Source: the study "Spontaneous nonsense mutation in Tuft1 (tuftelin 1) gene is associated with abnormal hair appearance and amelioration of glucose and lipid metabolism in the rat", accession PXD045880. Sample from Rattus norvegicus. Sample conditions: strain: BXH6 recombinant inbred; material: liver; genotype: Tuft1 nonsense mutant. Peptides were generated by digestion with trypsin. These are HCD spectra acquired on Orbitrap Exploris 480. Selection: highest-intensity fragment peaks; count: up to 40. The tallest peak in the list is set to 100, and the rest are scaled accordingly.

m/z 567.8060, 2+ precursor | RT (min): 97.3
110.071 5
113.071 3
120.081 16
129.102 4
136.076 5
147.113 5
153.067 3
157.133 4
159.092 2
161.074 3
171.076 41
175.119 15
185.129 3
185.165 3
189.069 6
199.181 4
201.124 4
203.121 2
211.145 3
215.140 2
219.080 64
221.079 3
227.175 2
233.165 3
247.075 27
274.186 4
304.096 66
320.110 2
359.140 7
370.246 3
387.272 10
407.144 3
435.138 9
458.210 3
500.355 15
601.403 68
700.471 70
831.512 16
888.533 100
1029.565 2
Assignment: DMGMVTILVR
ID confidence: 0.99
Not ruled out: none
Modified residues: none; Molecular formula: C48H87N13O14S2; Calculated mass: 1133.5937 Da; Bond coverage: 8 of 9; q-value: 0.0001; Neutral mass: 1133.597 Da; Order not shown by the fragments: D1-M2
Peak annotations: y1 at 175.119 | y2 at 274.186 | y3 at 387.272 | y4 at 500.355 | y5 at 601.403 | y6 at 700.471 | y7 at 831.512 | y8 at 888.533 | b2 at 247.075 | b3 at 304.096 | b4 at 435.138 | y3-17 at 370.246 | a2 at 219.080 | a4 at 407.144 | MG-28 internal at 161.074 | MG internal at 189.069 | IL-28 internal at 199.181 | VT internal at 201.124 | TI internal at 215.140 | IL internal at 227.175 | MGM internal at 320.110